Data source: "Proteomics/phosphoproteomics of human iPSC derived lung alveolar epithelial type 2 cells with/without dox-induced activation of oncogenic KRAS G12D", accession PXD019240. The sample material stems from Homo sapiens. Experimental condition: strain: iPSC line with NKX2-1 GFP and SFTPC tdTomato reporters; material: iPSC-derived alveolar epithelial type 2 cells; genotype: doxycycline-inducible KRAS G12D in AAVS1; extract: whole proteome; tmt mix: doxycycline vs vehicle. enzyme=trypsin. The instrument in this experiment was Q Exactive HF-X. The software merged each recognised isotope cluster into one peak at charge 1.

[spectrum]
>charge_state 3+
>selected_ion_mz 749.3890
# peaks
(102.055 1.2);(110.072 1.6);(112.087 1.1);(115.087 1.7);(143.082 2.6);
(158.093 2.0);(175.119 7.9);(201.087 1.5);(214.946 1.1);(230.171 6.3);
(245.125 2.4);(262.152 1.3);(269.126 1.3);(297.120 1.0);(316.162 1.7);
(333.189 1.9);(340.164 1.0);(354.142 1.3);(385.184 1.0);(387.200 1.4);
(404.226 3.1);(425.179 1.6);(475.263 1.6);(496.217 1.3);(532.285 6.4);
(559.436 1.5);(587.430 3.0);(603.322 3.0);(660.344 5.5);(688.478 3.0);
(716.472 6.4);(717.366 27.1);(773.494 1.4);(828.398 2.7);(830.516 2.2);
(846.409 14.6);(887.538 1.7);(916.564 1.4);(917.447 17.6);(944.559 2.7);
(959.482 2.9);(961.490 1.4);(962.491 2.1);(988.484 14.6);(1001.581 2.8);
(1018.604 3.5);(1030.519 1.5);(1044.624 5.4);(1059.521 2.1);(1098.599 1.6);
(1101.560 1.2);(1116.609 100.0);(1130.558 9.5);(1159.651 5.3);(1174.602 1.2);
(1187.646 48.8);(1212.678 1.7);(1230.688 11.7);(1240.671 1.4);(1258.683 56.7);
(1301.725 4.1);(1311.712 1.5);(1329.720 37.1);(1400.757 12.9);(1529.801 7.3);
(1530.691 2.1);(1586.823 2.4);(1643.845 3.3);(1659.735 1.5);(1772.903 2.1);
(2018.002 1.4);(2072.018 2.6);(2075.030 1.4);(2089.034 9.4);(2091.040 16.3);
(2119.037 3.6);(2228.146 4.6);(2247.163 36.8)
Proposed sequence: [+229.1629]-K[+229.1629]EGGGGGDAAAAEGGAGAAASR
Match probability: 99%
Molecular formula: C85[13C]8H154N28[15N]2O34; Monoisotopic mass: 2245.1453 Da; Precursor mass error: -0.0 ppm; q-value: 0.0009; Protein match: Kinase suppressor of Ras 1 (KSR1, Q8IVT5); Neutral mass: 2245.145 Da; Stretches of unproven order: none
Fragment assignments:
102.055	E immonium
112.087	R-NH3 immonium
115.087	int AA-CO
143.082	int AA
158.093	y1-NH3
175.119	y1
201.087	int AE
230.171	intact tag
245.125	y2-NH3
262.152	y2
316.162	y3-NH3
333.189	y3
387.200	y4-NH3
404.226	y4
475.263	y5
532.285	y6
559.436	a1
587.430	b1
603.322	y7
660.344	y8
688.478	a2
716.472	b2
717.366	y9
773.494	b3
828.398	y10-H2O
830.516	b4
846.409	y10
887.538	b5
916.564	a6
917.447	y11
944.559	b6
988.484	y12
1001.581	b7
1059.521	y13
1098.599	b8-H2O
1116.609	b8
1130.558	y14
1159.651	a9
1187.646	b9
1230.688	a10
1240.671	b10-H2O
1258.683	b10
1301.725	a11
1311.712	b11-H2O
1329.720	b11
1400.757	b12
1529.801	b13
1530.691	y20
1586.823	b14
1643.845	b15
1659.735	y21